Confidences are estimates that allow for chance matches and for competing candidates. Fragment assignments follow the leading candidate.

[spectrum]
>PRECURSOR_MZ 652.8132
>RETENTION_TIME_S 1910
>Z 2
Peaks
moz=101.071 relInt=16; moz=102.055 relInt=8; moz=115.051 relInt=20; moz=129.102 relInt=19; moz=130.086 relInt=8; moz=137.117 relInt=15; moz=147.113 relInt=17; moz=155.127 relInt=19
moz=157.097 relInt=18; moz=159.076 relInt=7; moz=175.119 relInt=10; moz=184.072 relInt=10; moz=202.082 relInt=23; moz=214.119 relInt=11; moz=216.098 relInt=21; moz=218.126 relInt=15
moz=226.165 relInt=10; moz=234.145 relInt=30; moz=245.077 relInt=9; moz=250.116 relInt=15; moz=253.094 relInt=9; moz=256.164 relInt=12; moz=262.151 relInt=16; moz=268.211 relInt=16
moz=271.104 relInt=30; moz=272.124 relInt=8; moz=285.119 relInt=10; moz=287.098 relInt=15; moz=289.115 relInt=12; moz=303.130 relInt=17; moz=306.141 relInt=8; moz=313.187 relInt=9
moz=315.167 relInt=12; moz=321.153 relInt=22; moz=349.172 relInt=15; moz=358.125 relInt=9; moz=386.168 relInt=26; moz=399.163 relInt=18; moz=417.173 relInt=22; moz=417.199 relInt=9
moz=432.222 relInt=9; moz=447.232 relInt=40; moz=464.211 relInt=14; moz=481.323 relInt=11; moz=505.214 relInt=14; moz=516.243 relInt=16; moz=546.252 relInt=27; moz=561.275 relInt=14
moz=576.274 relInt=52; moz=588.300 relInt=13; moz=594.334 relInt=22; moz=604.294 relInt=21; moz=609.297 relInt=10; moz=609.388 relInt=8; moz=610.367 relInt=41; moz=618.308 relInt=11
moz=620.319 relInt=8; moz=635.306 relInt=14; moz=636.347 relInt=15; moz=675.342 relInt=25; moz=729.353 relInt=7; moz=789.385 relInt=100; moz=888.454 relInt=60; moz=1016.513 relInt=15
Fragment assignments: immonium Q (101.071) | immonium E (102.055) | b1 (115.051) | y1 (175.119) | b2-H2O (184.072) | b2 (202.082) | int(VN) (214.119) | int(SQ) (216.098) | y2 (262.151) | b3-H2O (271.104) | int(SSQ-H2O) (285.119) | b3 (289.115) | int(SSQ) (303.130) | int(VNV) (313.187) | int(SQV) (315.167) | b4-H2O (399.163) | b4 (417.173) | y4 (447.232) | b5 (516.243) | y5 (576.274) | y6 (675.342) | b7 (729.353) | y7 (789.385) | y8 (888.454) | y9 (1016.513)
Candidates, best first:
1. [Carbamyl]-ASSQVNVEGQSR, probability 99%
Modified residues: carbamylation on the N-terminus
Theoretical neutral mass: 1303.6117 Da
Error: +0.1 ppm
Protein match: Regulator of G-protein signaling 10 (RGS10, O43665)
Location: 102-113
Organism: Homo sapiens
Neutral mass: 1303.612 Da
Order not shown by the fragments: G9-Q10

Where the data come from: The sample is from Homo sapiens. Sample conditions: material: cells; strain: 143B.TK- and its rho0 derivative (mixed); method: SILAC labelling, Q Exactive; silac mix: rho0 cells versus parental 143B.TK- cells. The digest was prepared with trypsin. For these spectra the fragmentation method was HCD.